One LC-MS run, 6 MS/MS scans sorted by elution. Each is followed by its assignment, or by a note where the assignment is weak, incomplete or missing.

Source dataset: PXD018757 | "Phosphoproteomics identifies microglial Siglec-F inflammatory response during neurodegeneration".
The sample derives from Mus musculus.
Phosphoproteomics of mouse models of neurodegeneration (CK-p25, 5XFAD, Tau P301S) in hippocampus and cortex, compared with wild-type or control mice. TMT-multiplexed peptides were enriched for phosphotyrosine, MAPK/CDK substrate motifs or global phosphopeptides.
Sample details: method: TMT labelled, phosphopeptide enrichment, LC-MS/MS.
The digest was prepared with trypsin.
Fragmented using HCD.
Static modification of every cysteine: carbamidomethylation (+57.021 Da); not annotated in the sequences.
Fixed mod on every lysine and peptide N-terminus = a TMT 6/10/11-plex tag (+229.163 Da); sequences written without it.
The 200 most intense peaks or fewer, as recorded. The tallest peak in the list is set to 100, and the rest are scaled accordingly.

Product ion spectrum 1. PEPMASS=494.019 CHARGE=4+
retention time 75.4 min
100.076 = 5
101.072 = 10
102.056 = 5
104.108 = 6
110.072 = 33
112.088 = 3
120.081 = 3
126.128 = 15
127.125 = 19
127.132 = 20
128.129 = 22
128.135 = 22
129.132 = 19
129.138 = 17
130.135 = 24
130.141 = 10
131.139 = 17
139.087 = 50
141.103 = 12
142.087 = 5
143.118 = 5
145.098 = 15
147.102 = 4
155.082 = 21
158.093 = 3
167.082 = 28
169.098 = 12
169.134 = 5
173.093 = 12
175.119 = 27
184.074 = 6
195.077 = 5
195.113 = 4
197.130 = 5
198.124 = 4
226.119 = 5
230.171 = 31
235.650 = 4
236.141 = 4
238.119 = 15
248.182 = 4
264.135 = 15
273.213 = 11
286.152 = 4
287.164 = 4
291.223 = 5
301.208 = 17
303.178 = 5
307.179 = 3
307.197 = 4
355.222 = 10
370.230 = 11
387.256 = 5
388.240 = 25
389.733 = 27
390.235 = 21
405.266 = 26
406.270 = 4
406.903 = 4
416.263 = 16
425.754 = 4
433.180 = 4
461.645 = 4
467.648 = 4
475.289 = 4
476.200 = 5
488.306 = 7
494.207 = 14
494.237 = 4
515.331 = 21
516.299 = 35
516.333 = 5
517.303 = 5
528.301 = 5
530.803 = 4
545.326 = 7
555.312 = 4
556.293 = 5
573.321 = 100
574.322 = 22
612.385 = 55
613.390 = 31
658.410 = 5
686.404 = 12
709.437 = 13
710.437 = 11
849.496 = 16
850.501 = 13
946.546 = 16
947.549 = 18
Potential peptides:
- ASQGLATAPAS[Phospho]PPVLQR (prob. 99%)
Share of listed intensity explained: 74%
Labelled peaks:
m/z 101.072: Q immonium
m/z 112.088: R-NH3 immonium
m/z 126.128: reporter ion
m/z 127.125: reporter ion
m/z 127.132: reporter ion
m/z 128.129: reporter ion
m/z 128.135: reporter ion
m/z 129.132: reporter ion
m/z 129.138: reporter ion
m/z 130.135: reporter ion
m/z 130.141: reporter ion
m/z 131.139: reporter ion
m/z 141.103: int. AP-CO
m/z 145.098: int. AT-CO
m/z 155.082: int. AT-H2O
m/z 158.093: y1-NH3
m/z 169.098: int. AP
m/z 169.134: int. PV-CO
m/z 173.093: int. AT
m/z 175.119: y1
m/z 195.113: int. PP
m/z 197.130: int. PV
m/z 230.171: intact tag
m/z 273.213: a1
m/z 286.152: y2-NH3
m/z 301.208: b1
m/z 303.178: y2
m/z 355.222: y6²⁺
m/z 370.230: b2-H2O
m/z 388.240: b2
m/z 389.733: y7-H3PO4²⁺
m/z 390.235: y7-H3PO4²⁺ iso1
m/z 416.263: y3
m/z 488.306: a3
m/z 515.331: y4
m/z 516.299: b3
m/z 516.333: y4 iso1
m/z 517.303: b3 iso1
m/z 545.326: a4
m/z 555.312: b4-H2O
m/z 556.293: b4-NH3
m/z 573.321: b4
m/z 574.322: b4 iso1
m/z 612.385: y5
m/z 613.390: y5 iso1
m/z 658.410: a5
m/z 686.404: b5
m/z 709.437: y6
m/z 710.437: y6 iso1
m/z 849.496: y8-H3PO4
m/z 850.501: y8-H3PO4 iso1
m/z 946.546: y9-H3PO4
m/z 947.549: y9-H3PO4 iso1

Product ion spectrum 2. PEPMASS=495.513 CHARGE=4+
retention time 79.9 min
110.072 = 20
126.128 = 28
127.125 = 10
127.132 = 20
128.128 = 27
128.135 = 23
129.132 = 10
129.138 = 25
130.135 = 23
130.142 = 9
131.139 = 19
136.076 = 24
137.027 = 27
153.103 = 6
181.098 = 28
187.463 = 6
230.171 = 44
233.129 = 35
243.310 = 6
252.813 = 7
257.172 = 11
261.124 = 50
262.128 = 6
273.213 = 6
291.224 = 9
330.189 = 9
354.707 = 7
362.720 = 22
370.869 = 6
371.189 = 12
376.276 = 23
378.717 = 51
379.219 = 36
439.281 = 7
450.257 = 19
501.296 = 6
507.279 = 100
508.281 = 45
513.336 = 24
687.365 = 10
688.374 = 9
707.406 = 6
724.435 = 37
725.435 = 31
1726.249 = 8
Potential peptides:
- YGGPT[Phospho]PPYIPNHK (prob. 85%)
- YGGPTPPY[Phospho]IPNHK (prob. 15%)
Share of listed intensity explained: 75%
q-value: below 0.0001
Labelled peaks for the leading candidate:
m/z 110.072: H immonium
m/z 126.128: reporter ion
m/z 127.125: reporter ion
m/z 127.132: reporter ion
m/z 128.128: reporter ion
m/z 128.135: reporter ion
m/z 129.132: reporter ion
m/z 129.138: reporter ion
m/z 130.135: reporter ion
m/z 130.142: reporter ion
m/z 131.139: reporter ion
m/z 136.076: Y immonium
m/z 230.171: intact tag
m/z 233.129: int. PY-CO
m/z 257.172: y2²⁺
m/z 261.124: int. PY
m/z 262.128: int. PY iso1
m/z 362.720: y4²⁺
m/z 376.276: y1
m/z 450.257: b2
m/z 507.279: b3
m/z 508.281: b3 iso1
m/z 513.336: y2
m/z 687.365: b5-H3PO4
m/z 688.374: b5-H3PO4 iso1
m/z 707.406: y4-NH3
m/z 724.435: y4
m/z 725.435: y4 iso1

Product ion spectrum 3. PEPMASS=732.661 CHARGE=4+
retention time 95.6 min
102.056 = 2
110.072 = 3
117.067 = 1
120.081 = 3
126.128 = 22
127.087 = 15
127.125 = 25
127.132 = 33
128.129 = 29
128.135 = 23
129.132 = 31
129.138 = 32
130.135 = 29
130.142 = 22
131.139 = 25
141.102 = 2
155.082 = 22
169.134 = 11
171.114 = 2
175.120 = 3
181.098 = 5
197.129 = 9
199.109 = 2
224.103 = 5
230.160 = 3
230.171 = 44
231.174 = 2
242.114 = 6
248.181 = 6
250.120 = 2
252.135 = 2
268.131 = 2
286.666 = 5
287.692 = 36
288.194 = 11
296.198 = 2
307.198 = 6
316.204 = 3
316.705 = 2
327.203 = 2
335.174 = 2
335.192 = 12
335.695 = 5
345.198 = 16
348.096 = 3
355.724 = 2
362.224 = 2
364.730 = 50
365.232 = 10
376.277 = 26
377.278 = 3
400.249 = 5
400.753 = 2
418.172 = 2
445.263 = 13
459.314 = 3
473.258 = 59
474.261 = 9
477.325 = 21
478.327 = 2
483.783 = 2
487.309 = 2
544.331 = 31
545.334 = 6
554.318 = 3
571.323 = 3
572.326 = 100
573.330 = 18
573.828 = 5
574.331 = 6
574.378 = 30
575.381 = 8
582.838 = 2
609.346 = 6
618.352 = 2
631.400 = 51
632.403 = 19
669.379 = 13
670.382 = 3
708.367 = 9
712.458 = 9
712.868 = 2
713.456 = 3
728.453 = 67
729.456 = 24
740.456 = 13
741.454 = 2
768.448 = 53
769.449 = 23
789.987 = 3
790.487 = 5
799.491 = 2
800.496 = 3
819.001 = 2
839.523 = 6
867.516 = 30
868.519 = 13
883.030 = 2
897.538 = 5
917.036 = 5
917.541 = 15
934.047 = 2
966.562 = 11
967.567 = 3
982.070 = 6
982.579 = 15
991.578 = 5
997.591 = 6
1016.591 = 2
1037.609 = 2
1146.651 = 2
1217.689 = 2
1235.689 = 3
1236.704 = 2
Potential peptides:
- DQVPVVPGSLKGQS[Phospho]PTAPGPTK (prob. 95%)
Share of listed intensity explained: 89%
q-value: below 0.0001
Labelled peaks:
m/z 126.128: reporter ion
m/z 127.087: int. PG-CO
m/z 127.125: reporter ion
m/z 127.132: reporter ion
m/z 128.129: reporter ion
m/z 128.135: reporter ion
m/z 129.132: reporter ion
m/z 129.138: reporter ion
m/z 130.135: reporter ion
m/z 130.142: reporter ion
m/z 131.139: reporter ion
m/z 155.082: int. PG
m/z 169.134: int. VP-CO
m/z 171.114: int. PT-CO
m/z 181.098: int. PT-H2O
m/z 197.129: int. VP
m/z 199.109: int. PT
m/z 224.103: int. PGS-H2O
m/z 230.160: y2-H2O²⁺
m/z 230.171: intact tag
m/z 231.174: intact tag iso1
m/z 242.114: int. PGS
m/z 252.135: int. PGP
m/z 287.692: y3²⁺
m/z 288.194: y3²⁺ iso1
m/z 296.198: int. VPV
m/z 307.198: y4-H2O²⁺
m/z 316.204: y4²⁺
m/z 316.705: y4²⁺ iso1
m/z 345.198: b1
m/z 355.724: y5-H2O²⁺
m/z 364.730: y5²⁺
m/z 365.232: y5²⁺ iso1
m/z 376.277: y1
m/z 377.278: y1 iso1
m/z 400.249: y6²⁺
m/z 400.753: y6²⁺ iso1
m/z 445.263: a2
m/z 459.314: y2-H2O
m/z 473.258: b2
m/z 474.261: b2 iso1
m/z 477.325: y2
m/z 478.327: y2 iso1
m/z 544.331: a3
m/z 545.334: a3 iso1
m/z 554.318: b3-H2O
m/z 572.326: b3
m/z 573.330: b3 iso1
m/z 574.331: b3 iso2
m/z 574.378: y3
m/z 575.381: y3 iso1
m/z 631.400: y4
m/z 632.403: y4 iso1
m/z 669.379: b4
m/z 670.382: b4 iso1
m/z 712.458: int. PGSLK
m/z 713.456: int. PGSLK iso1
m/z 728.453: y5
m/z 729.456: y5 iso1
m/z 740.456: a5
m/z 741.454: a5 iso1
m/z 768.448: b5
m/z 769.449: b5 iso1
m/z 789.987: b11²⁺
m/z 790.487: b11²⁺ iso1
m/z 799.491: y6
m/z 839.523: a6
m/z 867.516: b6
m/z 868.519: b6 iso1
m/z 917.036: b14-H3PO4²⁺
m/z 982.070: y16-H3PO4²⁺
m/z 982.579: y16-H3PO4²⁺ iso1
m/z 997.591: y8

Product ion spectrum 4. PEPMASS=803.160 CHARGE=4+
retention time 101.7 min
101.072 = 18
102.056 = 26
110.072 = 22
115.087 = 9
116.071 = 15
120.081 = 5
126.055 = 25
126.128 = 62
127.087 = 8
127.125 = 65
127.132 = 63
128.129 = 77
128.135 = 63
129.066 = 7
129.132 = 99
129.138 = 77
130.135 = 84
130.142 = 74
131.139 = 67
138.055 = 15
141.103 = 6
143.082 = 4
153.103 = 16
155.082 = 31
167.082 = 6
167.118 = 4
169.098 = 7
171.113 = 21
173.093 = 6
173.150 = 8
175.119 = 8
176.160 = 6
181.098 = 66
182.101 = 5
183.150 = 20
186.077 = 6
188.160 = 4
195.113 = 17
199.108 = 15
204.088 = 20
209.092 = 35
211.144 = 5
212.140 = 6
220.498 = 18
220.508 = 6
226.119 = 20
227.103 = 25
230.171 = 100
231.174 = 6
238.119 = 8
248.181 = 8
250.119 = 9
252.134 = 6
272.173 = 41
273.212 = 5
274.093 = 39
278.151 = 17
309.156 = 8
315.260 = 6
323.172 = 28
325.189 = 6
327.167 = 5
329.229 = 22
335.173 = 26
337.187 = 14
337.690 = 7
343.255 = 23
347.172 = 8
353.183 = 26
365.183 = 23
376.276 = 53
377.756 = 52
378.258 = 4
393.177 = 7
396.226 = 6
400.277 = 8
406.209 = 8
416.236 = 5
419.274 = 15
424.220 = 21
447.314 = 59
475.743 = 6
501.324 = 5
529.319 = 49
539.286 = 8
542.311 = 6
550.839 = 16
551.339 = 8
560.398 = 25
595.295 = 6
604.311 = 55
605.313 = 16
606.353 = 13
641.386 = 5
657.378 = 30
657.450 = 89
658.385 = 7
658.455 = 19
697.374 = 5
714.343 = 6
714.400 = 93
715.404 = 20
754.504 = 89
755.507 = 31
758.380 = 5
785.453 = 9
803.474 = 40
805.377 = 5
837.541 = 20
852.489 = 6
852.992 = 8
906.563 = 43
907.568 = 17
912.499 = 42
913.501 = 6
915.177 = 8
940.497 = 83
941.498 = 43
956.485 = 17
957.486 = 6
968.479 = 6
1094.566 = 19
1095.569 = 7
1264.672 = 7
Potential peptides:
- LGEQGPEPGPT[Phospho]PPQTPTPPST[Phospho]PPLAK (prob. 35%)
- LGEQGPEPGPTPPQTPT[Phospho]PPST[Phospho]PPLAK (prob. 35%)
- LGEQGPEPGPTPPQT[Phospho]PTPPST[Phospho]PPLAK (prob. 20%)
Labelled peaks for the leading candidate:
m/z 101.072: Q immonium
m/z 102.056: E immonium
m/z 126.128: reporter ion
m/z 127.125: reporter ion
m/z 127.132: reporter ion
m/z 128.129: reporter ion
m/z 128.135: reporter ion
m/z 129.132: reporter ion
m/z 129.138: reporter ion
m/z 130.135: reporter ion
m/z 130.142: reporter ion
m/z 131.139: reporter ion
m/z 230.171: intact tag
m/z 231.174: intact tag iso1
m/z 252.134: int. PGP
m/z 309.156: int. PQT-H2O
m/z 315.260: a1
m/z 323.172: int. PPQ
m/z 327.167: int. PQT
m/z 329.229: y4²⁺
m/z 343.255: b1
m/z 376.276: y1
m/z 377.756: y5²⁺
m/z 378.258: y5²⁺ iso1
m/z 400.277: b2
m/z 419.274: y6-H3PO4²⁺
m/z 424.220: int. PPQT
m/z 447.314: y2
m/z 501.324: a3
m/z 529.319: b3
m/z 560.398: y3
m/z 657.378: b4
m/z 657.450: y4
m/z 658.385: b4 iso1
m/z 658.455: y4 iso1
m/z 697.374: b5-NH3
m/z 714.400: b5
m/z 715.404: b5 iso1
m/z 754.504: y5
m/z 755.507: y5 iso1
m/z 837.541: y6-H3PO4
m/z 912.499: a7
m/z 913.501: a7 iso1
m/z 940.497: b7
m/z 941.498: b7 iso1
m/z 1094.566: b9
m/z 1095.569: b9 iso1

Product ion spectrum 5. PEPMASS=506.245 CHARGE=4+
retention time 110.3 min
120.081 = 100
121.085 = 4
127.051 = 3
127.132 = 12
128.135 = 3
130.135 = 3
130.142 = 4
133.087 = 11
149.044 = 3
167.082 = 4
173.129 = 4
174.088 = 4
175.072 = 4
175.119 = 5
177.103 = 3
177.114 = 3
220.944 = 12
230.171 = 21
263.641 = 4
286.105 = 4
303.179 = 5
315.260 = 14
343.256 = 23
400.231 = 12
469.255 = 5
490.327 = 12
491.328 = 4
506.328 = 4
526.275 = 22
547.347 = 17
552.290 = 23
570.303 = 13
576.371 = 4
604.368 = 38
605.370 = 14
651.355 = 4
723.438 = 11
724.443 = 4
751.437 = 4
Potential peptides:
- LFGGFNSSDTVTS[Phospho]PQR (prob. 95%)
Share of listed intensity explained: 75%
Labelled peaks:
m/z 120.081: F immonium
m/z 121.085: F immonium iso1
m/z 127.132: reporter ion
m/z 128.135: reporter ion
m/z 130.135: reporter ion
m/z 130.142: reporter ion
m/z 175.072: int. SS
m/z 175.119: y1
m/z 230.171: intact tag
m/z 303.179: y2
m/z 315.260: a1
m/z 343.256: b1
m/z 400.231: y3
m/z 469.255: y4-H3PO4
m/z 490.327: b2
m/z 491.328: b2 iso1
m/z 547.347: b3
m/z 570.303: y5-H3PO4
m/z 576.371: a4
m/z 604.368: b4
m/z 605.370: b4 iso1
m/z 723.438: a5
m/z 724.443: a5 iso1
m/z 751.437: b5

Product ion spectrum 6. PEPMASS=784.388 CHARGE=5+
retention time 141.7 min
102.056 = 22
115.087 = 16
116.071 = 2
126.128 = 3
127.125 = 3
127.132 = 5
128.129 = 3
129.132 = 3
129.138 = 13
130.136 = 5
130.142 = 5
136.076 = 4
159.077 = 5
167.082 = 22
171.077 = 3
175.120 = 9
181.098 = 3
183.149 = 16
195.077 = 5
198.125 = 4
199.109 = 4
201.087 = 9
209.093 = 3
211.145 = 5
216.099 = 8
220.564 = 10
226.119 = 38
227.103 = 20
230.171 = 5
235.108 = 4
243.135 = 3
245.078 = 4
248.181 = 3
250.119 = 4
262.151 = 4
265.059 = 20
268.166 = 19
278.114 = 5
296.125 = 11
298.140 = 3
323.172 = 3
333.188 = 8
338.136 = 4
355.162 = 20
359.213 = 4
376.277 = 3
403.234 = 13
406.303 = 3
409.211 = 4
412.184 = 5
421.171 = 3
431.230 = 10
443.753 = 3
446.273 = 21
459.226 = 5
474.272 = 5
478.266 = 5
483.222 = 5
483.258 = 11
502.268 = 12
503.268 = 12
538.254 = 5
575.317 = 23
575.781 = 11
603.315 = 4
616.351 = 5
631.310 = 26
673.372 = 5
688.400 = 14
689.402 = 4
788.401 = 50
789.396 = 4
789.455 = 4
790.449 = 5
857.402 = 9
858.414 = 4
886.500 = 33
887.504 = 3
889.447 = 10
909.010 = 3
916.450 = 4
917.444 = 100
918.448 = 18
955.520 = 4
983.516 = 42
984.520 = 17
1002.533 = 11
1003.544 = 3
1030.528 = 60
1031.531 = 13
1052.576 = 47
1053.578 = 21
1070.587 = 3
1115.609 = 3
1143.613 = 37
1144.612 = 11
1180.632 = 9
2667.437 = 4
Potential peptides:
- EGSLGDELLPLGYAEPEPQEGASAGAPS[Phospho]PTLELASR (prob. 99%)
Share of listed intensity explained: 79%
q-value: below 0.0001
Labelled peaks:
m/z 102.056: E immonium
m/z 126.128: reporter ion
m/z 127.125: reporter ion
m/z 127.132: reporter ion
m/z 128.129: reporter ion
m/z 129.132: reporter ion
m/z 129.138: reporter ion
m/z 130.136: reporter ion
m/z 130.142: reporter ion
m/z 136.076: Y immonium
m/z 159.077: int. AS
m/z 175.120: y1
m/z 181.098: int. PT-H2O
m/z 183.149: int. LP-CO
m/z 198.125: int. PQ-CO
m/z 199.109: int. PT
m/z 201.087: int. AE
m/z 209.093: int. EP-H2O
m/z 211.145: int. LP
m/z 216.099: int. GAS
m/z 226.119: int. PQ
m/z 227.103: int. EP
m/z 230.171: intact tag
m/z 235.108: int. YA
m/z 243.135: int. EL
m/z 245.078: int. DE
m/z 262.151: y2
m/z 265.059: int. PS[Phospho]
m/z 268.166: int. PLG
m/z 298.140: int. AEP
m/z 333.188: y3
m/z 355.162: int. EPQ
m/z 359.213: b1
m/z 412.184: int. PQEG
m/z 421.171: int. GYAE
m/z 431.230: int. PLGY
m/z 443.753: y8²⁺
m/z 446.273: y4
m/z 478.266: y9-H3PO4²⁺
m/z 483.222: int. PQEGA
m/z 502.268: int. PLGYA
m/z 503.268: b3
m/z 575.317: y5
m/z 575.781: y10²⁺
m/z 616.351: b4
m/z 631.310: int. PLGYAE
m/z 673.372: b5
m/z 688.400: y6
m/z 689.402: y6 iso1
m/z 788.401: b6
m/z 789.455: y7
m/z 886.500: y8
m/z 887.504: y8 iso1
m/z 889.447: a7
m/z 917.444: b7
m/z 918.448: b7 iso1
m/z 955.520: y9-H3PO4
m/z 1002.533: a8
m/z 1003.544: a8 iso1
m/z 1030.528: b8
m/z 1031.531: b8 iso1
m/z 1052.576: y10-H3PO4
m/z 1053.578: y10-H3PO4 iso1
m/z 1143.613: b9
m/z 1144.612: b9 iso1
m/z 1180.632: y12-H3PO4